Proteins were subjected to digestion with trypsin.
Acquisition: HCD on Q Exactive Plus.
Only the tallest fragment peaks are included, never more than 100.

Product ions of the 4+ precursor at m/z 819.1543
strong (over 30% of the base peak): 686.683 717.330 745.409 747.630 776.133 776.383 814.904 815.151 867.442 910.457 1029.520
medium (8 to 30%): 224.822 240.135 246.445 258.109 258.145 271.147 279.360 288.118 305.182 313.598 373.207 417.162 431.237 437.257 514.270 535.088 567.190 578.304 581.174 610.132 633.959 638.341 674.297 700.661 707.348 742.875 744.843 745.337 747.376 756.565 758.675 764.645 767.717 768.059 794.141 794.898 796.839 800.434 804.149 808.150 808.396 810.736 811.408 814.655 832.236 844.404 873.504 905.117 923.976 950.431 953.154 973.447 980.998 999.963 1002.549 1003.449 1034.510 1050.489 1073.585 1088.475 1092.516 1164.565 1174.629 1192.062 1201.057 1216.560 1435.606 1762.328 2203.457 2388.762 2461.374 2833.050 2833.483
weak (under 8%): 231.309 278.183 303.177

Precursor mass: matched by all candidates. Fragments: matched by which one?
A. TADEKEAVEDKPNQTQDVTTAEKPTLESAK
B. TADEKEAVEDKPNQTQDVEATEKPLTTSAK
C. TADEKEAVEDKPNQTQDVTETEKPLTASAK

Choose A, TADEKEAVEDKPNQTQDVTTAEKPTLESAK. Totals of matched b and y ions: 33 for A, 23 for B and 26 for C.

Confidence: 99%
Interpreted peaks: 305.182 [y(3)], 745.409 [y(7)], 373.207 [y(7)++], 873.504 [y(8)], 437.257 [y(8)++], 1002.549 [y(9)], 1073.585 [y(10)], 1174.629 [y(11)], 638.341 [y(12)++], 923.976 [y(17)++], 980.998 [y(18)++], 1029.520 [y(19)++], 686.683 [y(19)+++], 767.717 [y(21)+++], 810.736 [y(22)+++], 867.442 [y(24)+++], 910.457 [y(25)+++], 953.154 [y(26)+++], 747.376 [y(27)++++], 1034.510 [y(28)+++], 776.133 [y(28)++++], 288.118 [b(3)], 417.162 [b(4)], 674.297 [b(6)], 745.337 [b(7)], 844.404 [b(8)], 973.447 [b(9)], 1088.475 [b(10)], 1216.560 [b(11)], 950.431 [b(17)++], 633.959 [b(17)+++], 999.963 [b(18)++], 1050.489 [b(19)++], 700.661 [b(19)+++], 1201.057 [b(22)++], 1192.062 [b(22)-H2O++], 814.655 [prec-H2O++++], 814.904 [prec-NH3++++], 240.135 [internal EK-H2O], 258.145 [internal EK], 747.630 [y(27)++++ 13C], 768.059 [y(21)+++ 13C], 776.383 [y(28)++++ 13C], 815.151 [prec-NH3++++ 13C]